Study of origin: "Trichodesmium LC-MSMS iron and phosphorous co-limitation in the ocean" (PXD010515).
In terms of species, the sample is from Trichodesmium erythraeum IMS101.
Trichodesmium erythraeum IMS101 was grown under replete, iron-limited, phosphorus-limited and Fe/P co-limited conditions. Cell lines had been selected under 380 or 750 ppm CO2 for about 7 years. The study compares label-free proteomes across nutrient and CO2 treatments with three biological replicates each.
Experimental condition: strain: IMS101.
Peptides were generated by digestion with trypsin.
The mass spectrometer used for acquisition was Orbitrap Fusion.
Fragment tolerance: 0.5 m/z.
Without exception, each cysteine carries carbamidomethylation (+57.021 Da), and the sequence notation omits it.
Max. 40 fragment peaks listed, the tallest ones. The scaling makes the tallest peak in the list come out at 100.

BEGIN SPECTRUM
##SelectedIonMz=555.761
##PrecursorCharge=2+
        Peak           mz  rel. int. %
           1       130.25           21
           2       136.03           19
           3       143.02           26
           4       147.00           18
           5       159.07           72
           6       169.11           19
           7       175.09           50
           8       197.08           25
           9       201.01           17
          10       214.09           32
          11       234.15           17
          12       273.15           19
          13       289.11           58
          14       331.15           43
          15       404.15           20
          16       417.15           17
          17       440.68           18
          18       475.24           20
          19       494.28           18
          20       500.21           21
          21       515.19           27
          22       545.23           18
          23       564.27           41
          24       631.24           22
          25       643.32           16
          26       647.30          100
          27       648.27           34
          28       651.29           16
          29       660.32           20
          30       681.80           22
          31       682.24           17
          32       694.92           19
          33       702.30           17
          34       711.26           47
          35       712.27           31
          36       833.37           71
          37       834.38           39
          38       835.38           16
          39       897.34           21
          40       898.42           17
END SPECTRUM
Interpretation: VNWFM[+15.9949]QNR
Estimated probability: 0.99
PTMs: oxidation on M5; Explained intensity: 31%; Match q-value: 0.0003; From protein: Uncharacterized protein (Tery_1943, Q113X7); Position in protein: 672-679; Species: Trichodesmium erythraeum
Marked peaks:
175.09  y1 +R
289.11  y2 +N
417.15  y3 +Q
564.27  y4 +M[+15.9949]
711.26  y5 +F
897.34  y6 +W
214.09  b2 +VN
197.08  b2-NH3
159.07  immonium W